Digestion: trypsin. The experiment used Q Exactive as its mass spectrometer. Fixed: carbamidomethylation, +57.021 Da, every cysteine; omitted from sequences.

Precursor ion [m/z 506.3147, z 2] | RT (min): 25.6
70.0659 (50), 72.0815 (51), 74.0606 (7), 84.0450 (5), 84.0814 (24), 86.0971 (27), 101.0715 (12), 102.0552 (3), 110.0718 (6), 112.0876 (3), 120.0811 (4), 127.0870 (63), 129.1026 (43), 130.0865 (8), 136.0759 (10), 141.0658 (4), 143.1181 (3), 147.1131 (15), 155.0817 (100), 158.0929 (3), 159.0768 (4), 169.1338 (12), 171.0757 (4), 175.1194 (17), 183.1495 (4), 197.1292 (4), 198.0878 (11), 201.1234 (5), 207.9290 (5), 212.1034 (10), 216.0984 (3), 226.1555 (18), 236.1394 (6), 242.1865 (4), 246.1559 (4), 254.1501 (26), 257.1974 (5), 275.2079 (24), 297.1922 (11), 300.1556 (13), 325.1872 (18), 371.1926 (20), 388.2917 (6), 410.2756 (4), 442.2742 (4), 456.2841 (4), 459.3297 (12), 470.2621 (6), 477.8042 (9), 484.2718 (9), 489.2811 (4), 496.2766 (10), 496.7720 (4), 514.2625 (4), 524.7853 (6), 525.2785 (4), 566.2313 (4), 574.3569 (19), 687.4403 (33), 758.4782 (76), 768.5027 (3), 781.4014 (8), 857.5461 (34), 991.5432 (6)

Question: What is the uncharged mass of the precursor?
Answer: 1010.615 Da, obtained as 2 × (m/z − 1.00728).

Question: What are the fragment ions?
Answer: 147.11 y1, 275.21 y2, 388.29 y3, 459.33 y4, 574.36 y5, 687.44 y6, 758.48 y7, 857.55 y8, 477.80 y9++, 155.08 b2, 254.15 b3, 325.19 b4, 129.10 y1-H2O, 130.09 y1-NH3, 257.20 y2-H2O, 236.14 b3-H2O, 127.09 a2, 226.16 a3, 297.19 a4, 169.13 internal PV-CO, 197.13 internal PV, 242.19 internal IK, 300.16 internal AID, 371.19 internal AIDA, 496.28 internal PVAID, 70.07 Imm-P, 72.08 Imm-V, 84.08 Imm-K-NH3, 86.10 Imm-L/I

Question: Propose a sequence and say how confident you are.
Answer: GPVAIDAIKK
Chance of being right: 99%

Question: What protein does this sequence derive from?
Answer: Fumarate hydratase class I (WS90_23945, A0A103ZAH2, Burkholderia cepacia), residues 421 to 430; number of other genes with the same peptide: 9.